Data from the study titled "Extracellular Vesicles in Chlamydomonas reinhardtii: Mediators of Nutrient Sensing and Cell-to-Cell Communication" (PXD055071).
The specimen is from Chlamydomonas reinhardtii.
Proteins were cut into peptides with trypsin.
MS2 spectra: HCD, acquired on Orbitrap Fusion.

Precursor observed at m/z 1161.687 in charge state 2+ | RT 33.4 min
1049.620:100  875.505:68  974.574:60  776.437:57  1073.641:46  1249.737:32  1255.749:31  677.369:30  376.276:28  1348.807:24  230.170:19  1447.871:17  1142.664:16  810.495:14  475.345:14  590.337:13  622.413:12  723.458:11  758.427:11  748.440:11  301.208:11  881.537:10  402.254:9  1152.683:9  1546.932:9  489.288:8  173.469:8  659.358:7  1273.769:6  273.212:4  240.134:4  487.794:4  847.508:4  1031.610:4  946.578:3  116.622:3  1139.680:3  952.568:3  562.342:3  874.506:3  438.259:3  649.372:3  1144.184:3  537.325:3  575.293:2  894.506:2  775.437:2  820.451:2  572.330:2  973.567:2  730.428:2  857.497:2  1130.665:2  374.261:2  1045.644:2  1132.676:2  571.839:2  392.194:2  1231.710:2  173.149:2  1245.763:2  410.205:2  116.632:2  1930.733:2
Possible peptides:
1. (tmt)-ATSTSVVVVSLPAASTFVK(tmt): high
Modified residues: a TMT 6/10/11-plex tag on the N-terminus and a TMT 6/10/11-plex tag on K19
Molecular formula: C100[13C]8H182N22[15N]2O31
Calculated monoisotopic mass: 2321.3612 Da
Explained intensity: 92%
Cleavages seen: 17 of 18
Measured neutral mass: 2321.359 Da
What each peak is: 1049.62 (y8), 875.51 (b7), 974.57 (b8), 776.44 (b6), 1073.64 (b9), 1249.74 (y10), 1255.75 (b11-H2O), 677.37 (b5), 376.28 (y1), 1348.81 (y11), 230.17 (whole tag), 1447.87 (y12), 1142.66 (b10-H2O), 810.50 (y5), 475.35 (y2), 590.34 (b4), 622.41 (y3), 723.46 (y4), 758.43 (b6-H2O), 748.44 (a6), 301.21 (b1), 881.54 (y6), 402.25 (b2), 1152.68 (p-H2O^2), 1546.93 (y13), 489.29 (b3), 659.36 (b5-H2O), 1273.77 (b11), 273.21 (a1), 240.13 (internal PAA), 847.51 (a7), 1031.61 (y8-H2O), 946.58 (a8), 952.57 (y7), 562.34 (a4), 649.37 (a5), 572.33 (b4-H2O), 857.50 (b7-H2O), 374.26 (a2), 1045.64 (a9), 1245.76 (a11)